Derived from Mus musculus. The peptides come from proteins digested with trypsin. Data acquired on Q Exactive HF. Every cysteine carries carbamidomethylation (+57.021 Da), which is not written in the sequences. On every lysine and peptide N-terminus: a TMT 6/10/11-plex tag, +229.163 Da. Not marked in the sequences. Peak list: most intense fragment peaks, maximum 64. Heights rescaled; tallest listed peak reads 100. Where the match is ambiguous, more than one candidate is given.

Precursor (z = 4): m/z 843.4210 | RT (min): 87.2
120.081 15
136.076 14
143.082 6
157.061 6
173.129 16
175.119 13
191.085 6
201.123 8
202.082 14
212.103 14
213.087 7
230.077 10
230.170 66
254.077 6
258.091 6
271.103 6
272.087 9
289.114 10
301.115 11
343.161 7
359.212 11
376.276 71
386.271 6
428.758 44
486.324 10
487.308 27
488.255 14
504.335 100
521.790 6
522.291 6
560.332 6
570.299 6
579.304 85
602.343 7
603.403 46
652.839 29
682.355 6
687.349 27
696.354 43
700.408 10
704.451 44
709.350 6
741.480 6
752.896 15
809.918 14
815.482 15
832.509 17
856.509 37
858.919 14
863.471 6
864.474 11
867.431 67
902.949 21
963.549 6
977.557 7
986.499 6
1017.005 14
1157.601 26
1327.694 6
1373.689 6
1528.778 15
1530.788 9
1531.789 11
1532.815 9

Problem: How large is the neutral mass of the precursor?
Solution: (m/z − 1.00728) × 4 = 3369.655 Da.

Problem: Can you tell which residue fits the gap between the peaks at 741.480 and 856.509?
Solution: Gap 115.029: aspartate (D), residue mass 115.027.

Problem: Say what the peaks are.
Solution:
y1+ +K 376.276
y2+ +Q 504.335
y3+ +V 603.403
y4+ +T 704.451
y5+ +Q 832.509
y6+ +M 963.549
b1+ +R 386.271
b4+ +LLE 741.480
b5+ +D 856.509
b5++ 428.758
b7++ +GE 521.790
b8+ +D 1157.601
b8++ 579.304
b9++ +F 652.839
b10++ +S 696.354
b11++ +L 752.896
b12++ +N 809.918
b13++ +D 867.431
b14++ +A 902.949
b16++ +LD 1017.005
y2-H2O+ 486.324
y2-NH3+ 487.308
y5-NH3+ 815.482
b8-H2O++ 570.299
b10-H2O+ 1373.689
b10-H2O++ 687.349
b13-NH3++ 858.919
int(SL-CO) 173.129
int(SL) 201.123
int(SN) 202.082
int(ND) 230.077
int(SSN-H2O) 271.103
int(SSN) 289.114
int(NDA) 301.115
int(LND) 343.161
immonium F 120.081
whole tag 230.170
b7++ isotope 522.291

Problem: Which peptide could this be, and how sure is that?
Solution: RLLEDGEDFSLNDALDSSNSMQTVQK, 90%

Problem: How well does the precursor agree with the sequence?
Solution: Theoretical m/z = 843.4264, thus error = -6.4 ppm.

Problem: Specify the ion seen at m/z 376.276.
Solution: The peak at m/z 376.276 is assigned to y1+, which represents the last residue (K), charge 1+.

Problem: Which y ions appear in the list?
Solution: y1, y2, y3, y4, y5 and y6.